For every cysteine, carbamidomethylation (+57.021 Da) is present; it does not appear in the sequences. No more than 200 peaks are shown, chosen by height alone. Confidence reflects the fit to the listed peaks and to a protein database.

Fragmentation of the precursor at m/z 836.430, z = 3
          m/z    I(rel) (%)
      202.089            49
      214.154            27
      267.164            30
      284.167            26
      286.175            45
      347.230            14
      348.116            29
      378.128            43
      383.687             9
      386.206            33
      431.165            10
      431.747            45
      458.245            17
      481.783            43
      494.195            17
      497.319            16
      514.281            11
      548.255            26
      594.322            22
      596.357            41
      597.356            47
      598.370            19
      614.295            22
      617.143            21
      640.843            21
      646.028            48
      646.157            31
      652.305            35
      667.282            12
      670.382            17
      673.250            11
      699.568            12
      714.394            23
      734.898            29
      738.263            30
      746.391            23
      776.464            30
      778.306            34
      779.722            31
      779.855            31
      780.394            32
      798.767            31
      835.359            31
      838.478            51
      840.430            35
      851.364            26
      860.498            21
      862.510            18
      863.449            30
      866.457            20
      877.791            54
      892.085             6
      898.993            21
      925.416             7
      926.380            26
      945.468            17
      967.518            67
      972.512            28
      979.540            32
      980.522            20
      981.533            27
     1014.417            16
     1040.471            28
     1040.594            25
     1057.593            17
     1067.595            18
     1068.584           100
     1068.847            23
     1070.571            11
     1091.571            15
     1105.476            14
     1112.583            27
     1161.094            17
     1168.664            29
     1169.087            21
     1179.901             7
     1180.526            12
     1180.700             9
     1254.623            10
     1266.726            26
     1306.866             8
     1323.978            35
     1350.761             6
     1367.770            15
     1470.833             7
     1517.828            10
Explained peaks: 1068.584 (y9) | 967.518 (y8) | 838.478 (y7) | 596.357 (y5) | 779.722 (y20(3+)) | 734.898 (y13(2+)) | 284.167 (y2) | 926.380 (b8) | 898.993 (y16(2+)) | 1169.087 (y20(2+)) | 980.522 (y17(2+)) | 1367.770 (y12)
Proposed sequence: GIFDDYSQITSLVTEEIVNVHK
Probability: 0.99
Formula: C112H175N27O38
Theoretical neutral mass: 2506.2591 Da
Bonds covered: 11 of 21
Measured neutral mass: 2506.268 Da
Residues whose order the peaks leave open: G1-I2, F3-D5, S7-Q8, S11-V13, E16-I17, V18-V20, H21-K22

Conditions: The sample comes from Mus musculus. Sample conditions: material: sperm from caudal epididymis; time: 8 weeks old; multiplexed genotypes: Tmem232 knockout and wild type. Cleaved with trypsin. Instrument of acquisition: timsTOF Pro. Peaks come from MaxQuant's processed lists, in which most multiply charged fragments are given as 1+.